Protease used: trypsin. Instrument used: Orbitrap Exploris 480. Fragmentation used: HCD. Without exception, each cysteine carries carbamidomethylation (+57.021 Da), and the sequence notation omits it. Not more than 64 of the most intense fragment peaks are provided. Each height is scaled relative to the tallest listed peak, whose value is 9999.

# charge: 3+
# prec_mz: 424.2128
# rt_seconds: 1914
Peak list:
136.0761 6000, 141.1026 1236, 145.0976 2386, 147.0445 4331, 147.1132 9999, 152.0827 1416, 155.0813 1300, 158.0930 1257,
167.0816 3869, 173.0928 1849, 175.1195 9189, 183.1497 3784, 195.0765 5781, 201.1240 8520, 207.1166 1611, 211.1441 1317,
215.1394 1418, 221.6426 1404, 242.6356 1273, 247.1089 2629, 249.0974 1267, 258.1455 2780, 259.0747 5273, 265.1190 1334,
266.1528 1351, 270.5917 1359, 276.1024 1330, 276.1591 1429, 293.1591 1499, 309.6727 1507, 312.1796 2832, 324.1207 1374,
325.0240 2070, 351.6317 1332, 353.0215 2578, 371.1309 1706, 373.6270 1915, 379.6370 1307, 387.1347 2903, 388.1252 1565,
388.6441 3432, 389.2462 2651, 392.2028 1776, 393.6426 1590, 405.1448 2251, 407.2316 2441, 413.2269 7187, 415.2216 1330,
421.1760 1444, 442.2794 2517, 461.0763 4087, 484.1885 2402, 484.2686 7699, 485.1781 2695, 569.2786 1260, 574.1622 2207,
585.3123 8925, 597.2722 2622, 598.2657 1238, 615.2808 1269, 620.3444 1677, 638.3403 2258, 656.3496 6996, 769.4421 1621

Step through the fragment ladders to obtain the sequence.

The precursor sits at m/z 424.2128 with charge 3+, so the neutral mass is 1269.617 Da.

Series: y; read from: C-terminus; start: water plus a proton (19.018):
y1 175.1195: +156.1017 = R
y2 312.1796: +137.0601 = H
y3 413.2269: +101.0473 = T
y4 484.2686: +71.0417 = A
y5 585.3123: +101.0437 = T
y6 656.3496: +71.0373 = A
The last y ion falls 614.27 short of MH+, which corresponds to an open gap

b series from the N-terminal end, starting value H+ (1.007):
b2 276.1024: +275.0951 = possibly M(+15.99) + Q
b3 405.1448: +129.0424 = E
b5 615.2808: +210.1360 = possibly L/I + P

So far the sequence reads [275.0951]E[210.1360]ATATHR, with masses in place of the unread parts.

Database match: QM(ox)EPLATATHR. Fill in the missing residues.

275.0951: QM(ox), 275.094 by calculation
210.1360: PL, 210.137 by calculation
Total: 1269.614 Da calculated, 1269.617 Da from the precursor.

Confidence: very strong
Peak labels:
mz,ion
175.12,y1+
312.18,y2+
413.23,y3+
207.12,y3++
484.27,y4+
242.64,y4++
585.31,y5+
293.16,y5++
656.35,y6+
276.10,b2+
405.14,b3+
615.28,b5+
158.09,y1-NH3+
638.34,y6-H2O+
259.07,b2-NH3+
387.13,b3-H2O+
484.19,b4-H2O+
597.27,b5-H2O+
145.10,internal AT-CO
155.08,internal AT-H2O
173.09,internal AT
183.15,internal PL-CO
211.14,internal PL